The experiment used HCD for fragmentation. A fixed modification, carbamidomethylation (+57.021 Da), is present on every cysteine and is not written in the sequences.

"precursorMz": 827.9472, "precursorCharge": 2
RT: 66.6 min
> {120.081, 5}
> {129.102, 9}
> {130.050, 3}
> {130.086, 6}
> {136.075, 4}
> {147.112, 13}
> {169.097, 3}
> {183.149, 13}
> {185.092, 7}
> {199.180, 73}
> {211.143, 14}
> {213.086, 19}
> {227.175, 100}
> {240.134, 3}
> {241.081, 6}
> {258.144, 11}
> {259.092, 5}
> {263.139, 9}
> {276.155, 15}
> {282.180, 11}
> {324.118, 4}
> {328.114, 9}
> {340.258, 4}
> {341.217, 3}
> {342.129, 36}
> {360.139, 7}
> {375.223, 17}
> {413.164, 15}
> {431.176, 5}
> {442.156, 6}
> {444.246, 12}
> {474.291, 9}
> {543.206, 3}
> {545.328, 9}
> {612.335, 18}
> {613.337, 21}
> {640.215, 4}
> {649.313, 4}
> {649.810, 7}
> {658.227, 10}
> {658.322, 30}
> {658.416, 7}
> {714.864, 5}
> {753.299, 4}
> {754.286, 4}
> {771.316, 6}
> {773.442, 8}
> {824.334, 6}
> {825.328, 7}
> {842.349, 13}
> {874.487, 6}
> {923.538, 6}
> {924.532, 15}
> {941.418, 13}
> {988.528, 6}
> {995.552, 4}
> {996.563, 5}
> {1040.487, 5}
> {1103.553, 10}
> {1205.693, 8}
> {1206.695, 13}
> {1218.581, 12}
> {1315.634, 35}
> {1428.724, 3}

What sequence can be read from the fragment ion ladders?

The precursor ion at m/z 827.9472 carries charge 2+, so its neutral mass is 1653.880 Da.

y ladder (C-terminus first), start = water + proton (19.018):
y1 147.112: +128.094 = K
y2 276.155: +129.043 = E
y3 375.223: +99.068 = V
y4 474.291: +99.068 = V
y5 545.328: +71.037 = A
y6 658.416: +113.088 = L/I
y7 773.442: +115.026 = D
y8 874.487: +101.045 = T
y9 988.528: +114.041 = N
y10 1103.553: +115.025 = D
y11 1218.581: +115.028 = D
y12 1315.634: +97.053 = P
y13 1428.724: +113.090 = L/I
Difference between MH+ and the last y ion: 226.16 = a mass that would fit L/I + L/I

b series (read from the N-terminus; start 1.007, a proton):
b2 227.175: +226.168 = a mass that would fit L/I + L/I
b3 340.258: +113.083 = L/I

The steps fix {226.168}LPDDNTDLAVVEK, where a mass stands for residues that they leave open. Read L as L or I.

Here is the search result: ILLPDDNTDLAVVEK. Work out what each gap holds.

226.168: IL, 226.168 by calculation
Whole peptide: calculated 1653.883 Da, measured 1653.880.

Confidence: 99%
Fragment ions:
147.112,y1
276.155,y2
375.223,y3
474.291,y4
545.328,y5
658.416,y6
773.442,y7
874.487,y8
988.528,y9
1103.553,y10
1218.581,y11
1315.634,y12
658.322,y12^2
1428.724,y13
714.864,y13^2
227.175,b2
340.258,b3
129.102,y1-18
130.086,y1-17
258.144,y2-18
649.313,y12-18^2
649.810,y12-17^2
199.180,a2
183.149,int. LP-28
185.092,int. PD-28
211.143,int. LP
213.086,int. PD
328.114,int. PDD
442.156,int. PDDN
543.206,int. PDDNT
658.227,int. PDDNTD